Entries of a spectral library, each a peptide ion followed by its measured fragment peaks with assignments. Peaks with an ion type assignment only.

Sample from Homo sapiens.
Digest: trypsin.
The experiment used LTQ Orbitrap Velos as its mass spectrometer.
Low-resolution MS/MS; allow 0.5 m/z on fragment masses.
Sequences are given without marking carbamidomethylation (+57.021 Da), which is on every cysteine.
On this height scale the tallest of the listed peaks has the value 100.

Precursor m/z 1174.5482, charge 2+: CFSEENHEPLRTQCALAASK
376.10 17 y4
848.34 11 y8
977.32 9 y17^2
986.81 25 b16^2
1016.19 19 b8-NH3
1020.91 14 y18^2
1022.67 91 b17^2
1033.30 34 b8
1034.24 8 b8 13C
1058.25 100 b18^2
1092.56 42 b19-H2O^2
1101.65 67 b19^2
1165.37 17 precursor-H2O^2
1226.30 8 b10-NH3
1315.55 55 y12
1316.58 24 y12 13C
1955.80 17 b16-NH3
Estimated confidence: near certain, 99%

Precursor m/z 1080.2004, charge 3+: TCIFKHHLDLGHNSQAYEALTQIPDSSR
561.28 36 y5
562.25 8 y5 13C
674.38 18 y6
730.56 21 b12^2
769.42 12 b6-H2O
895.17 18 b15^2
903.37 22 y8
904.24 5 y8 13C
930.56 8 b16^2
1012.01 11 b17^2
1035.16 9 y19-H2O^2
1043.97 46 y19^2
1152.42 32 b9
1153.48 10 b9 13C
1216.55 10 y11
1219.56 9 b21^2
1226.85 12 y22^2
1283.26 57 b22^2
1295.40 15 y23^2
1340.15 100 b23^2
1379.73 14 y12
1433.62 8 y13-NH3
1445.67 25 b25^2
1489.67 8 y26^2 or b26^2
Estimated confidence: near certain, 99%